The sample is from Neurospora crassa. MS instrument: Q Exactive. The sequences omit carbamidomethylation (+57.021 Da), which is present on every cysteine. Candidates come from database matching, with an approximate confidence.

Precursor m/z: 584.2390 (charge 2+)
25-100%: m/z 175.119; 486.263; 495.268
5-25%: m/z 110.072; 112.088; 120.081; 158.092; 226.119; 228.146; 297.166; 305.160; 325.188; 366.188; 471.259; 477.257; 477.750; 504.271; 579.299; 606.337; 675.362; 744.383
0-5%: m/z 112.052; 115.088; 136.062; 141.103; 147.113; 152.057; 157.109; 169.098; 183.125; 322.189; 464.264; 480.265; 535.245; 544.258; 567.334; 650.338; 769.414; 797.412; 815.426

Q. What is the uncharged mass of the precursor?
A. 1166.463 Da [(m/z − 1.00728) × 2].

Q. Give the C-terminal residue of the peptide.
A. R = arginine.

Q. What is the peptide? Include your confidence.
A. RAS[Phospho]S[Phospho]AAAAFR
Confidence: 0.99
Other contenders: n/a

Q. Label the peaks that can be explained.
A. 112.09 -> imm(R-NH3) | 120.08 -> imm(F) | 157.11 -> y1-H2O | 158.09 -> y1-NH3 | 175.12 -> y1 | 228.15 -> b2 | 297.17 -> b3-H3PO4 | 305.16 -> y2-NH3 | 322.19 -> y2 | 464.26 -> y4 | 606.34 -> y6 | 675.36 -> y7-H3PO4

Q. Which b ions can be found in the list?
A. b2.